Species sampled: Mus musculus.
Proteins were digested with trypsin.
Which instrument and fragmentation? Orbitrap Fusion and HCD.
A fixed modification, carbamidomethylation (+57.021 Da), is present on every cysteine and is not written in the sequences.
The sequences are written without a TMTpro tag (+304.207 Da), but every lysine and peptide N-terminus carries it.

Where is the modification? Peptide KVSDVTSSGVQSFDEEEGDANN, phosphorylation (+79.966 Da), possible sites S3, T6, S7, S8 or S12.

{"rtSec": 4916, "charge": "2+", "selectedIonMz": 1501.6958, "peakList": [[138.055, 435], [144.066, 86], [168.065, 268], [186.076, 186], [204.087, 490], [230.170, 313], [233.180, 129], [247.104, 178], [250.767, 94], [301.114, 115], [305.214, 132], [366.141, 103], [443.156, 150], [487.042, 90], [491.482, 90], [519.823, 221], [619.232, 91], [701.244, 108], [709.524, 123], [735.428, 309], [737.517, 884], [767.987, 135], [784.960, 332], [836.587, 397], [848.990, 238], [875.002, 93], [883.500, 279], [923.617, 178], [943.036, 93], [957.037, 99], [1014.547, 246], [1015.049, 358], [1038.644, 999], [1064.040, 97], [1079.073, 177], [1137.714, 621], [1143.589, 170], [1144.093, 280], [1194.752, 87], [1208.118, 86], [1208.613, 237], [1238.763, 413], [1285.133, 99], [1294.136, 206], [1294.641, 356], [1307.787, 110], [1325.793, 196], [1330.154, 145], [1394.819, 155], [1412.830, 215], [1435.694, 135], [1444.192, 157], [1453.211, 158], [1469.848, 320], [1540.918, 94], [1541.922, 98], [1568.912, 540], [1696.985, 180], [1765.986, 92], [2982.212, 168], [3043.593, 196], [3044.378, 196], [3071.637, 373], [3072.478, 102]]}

KVSDVTSSGVQS(+79.97)FDEEEGDANN, with S12 as the site. S12 fits b11++ at 848.990, b9 at 1469.848 and b10 at 1568.912; the alternative, S8, fails to. Judged by b11++ at 848.990, b9 at 1469.848 and b10 at 1568.912, the fit is to S12 and not to S7. Putting the modification on S12 matches b6 at 1238.763, b9 at 1469.848 and b10 at 1568.912; putting it on T6 does not.

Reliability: secure
Peak annotations:
y2 247.104
y3-NH3 301.114
intact tag 305.214
y6 619.232
a1 709.524
b1 737.517
b2 836.587
b11++ 848.990
b12-H3PO4++ 883.500
b3 923.617
b13-H3PO4++ 957.037
b14-H3PO4++ 1014.547
b14-H3PO4++ 13C 1015.049
b4 1038.644
b15-H3PO4++ 1079.073
b5 1137.714
b16-H3PO4++ 1143.589
b16-H3PO4++ 13C 1144.093
b17-H3PO4++ 1208.118
b17-H3PO4++ 13C 1208.613
b6 1238.763
b19-H3PO4++ 1294.136
b19-H3PO4++ 13C 1294.641
b7-H2O 1307.787
b7 1325.793
b8-H2O 1394.819
b8 1412.830
b9 1469.848
a10 1540.918
a10 13C 1541.922
b10 1568.912
b11 1696.985
b12-H3PO4 1765.986